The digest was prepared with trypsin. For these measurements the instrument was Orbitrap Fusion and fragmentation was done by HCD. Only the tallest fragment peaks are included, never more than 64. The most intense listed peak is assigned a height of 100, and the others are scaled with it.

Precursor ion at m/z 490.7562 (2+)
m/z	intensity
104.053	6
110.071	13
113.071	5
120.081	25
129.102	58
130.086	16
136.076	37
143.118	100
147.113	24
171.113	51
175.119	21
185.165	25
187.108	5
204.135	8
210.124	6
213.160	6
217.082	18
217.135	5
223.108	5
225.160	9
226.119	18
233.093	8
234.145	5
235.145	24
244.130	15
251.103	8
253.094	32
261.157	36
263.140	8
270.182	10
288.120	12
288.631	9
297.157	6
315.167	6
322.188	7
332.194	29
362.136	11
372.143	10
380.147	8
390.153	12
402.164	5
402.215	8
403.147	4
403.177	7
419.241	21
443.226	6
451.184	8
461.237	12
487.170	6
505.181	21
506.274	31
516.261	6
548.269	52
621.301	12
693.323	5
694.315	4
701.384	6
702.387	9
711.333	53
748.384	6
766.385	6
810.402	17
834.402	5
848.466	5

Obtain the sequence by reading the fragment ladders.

The precursor sits at m/z 490.7562 with charge 2+, so the neutral mass is 979.498 Da.

y series read C-terminus first; origin at water plus a proton (19.018):
y1 147.113: +128.095 = K
y2 261.157: +114.044 = N
y3 332.194: +71.037 = A
y4 461.237: +129.043 = E
y5 548.269: +87.032 = S
y6 711.333: +163.064 = Y
y7 810.402: +99.069 = V
Delta mass, final y ion to intact peptide (MH+): 170.10 = perhaps A + V, or G + L/I (order unknown)

b ladder, starting at 1.007 for a proton, read from the N-terminus:
b2 171.113: +170.106 = perhaps A + V, or G + L/I (order unknown)
b3 270.182: +99.069 = V
b ion 834.402: +564.220 = a stretch that the mass alone does not identify
Last b ion to whole peptide (MH+, less water): 128.09 = K

Together the steps give (170.106 Da)VYSEANK, with each open stretch written as its mass.

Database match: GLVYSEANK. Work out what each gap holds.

170.106: GL, 170.106 by calculation
Total: 979.497 Da calculated, 979.498 Da from the precursor.

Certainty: confident
Fragment matches:
* 129.102 = y1-H2O
* 130.086 = y1-NH3
* 136.076 = imm. Y
* 143.118 = a2
* 147.113 = y1
* 171.113 = b2
* 185.165 = internal-LV-CO
* 213.160 = internal-LV
* 217.082 = internal-SE
* 223.108 = internal-YS-CO
* 233.093 = internal-YS-H2O
* 235.145 = internal-VY-CO
* 244.130 = y2-NH3
* 251.103 = internal-YS
* 261.157 = y2
* 263.140 = internal-VY
* 270.182 = b3
* 288.120 = internal-SEA
* 315.167 = y3-NH3
* 332.194 = y3
* 362.136 = internal-YSE-H2O
* 380.147 = internal-YSE
* 402.164 = internal-SEAN
* 443.226 = y4-H2O
* 451.184 = internal-YSEA
* 461.237 = y4
* 548.269 = y5
* 693.323 = y6-H2O
* 711.333 = y6
* 810.402 = y7
* 834.402 = b8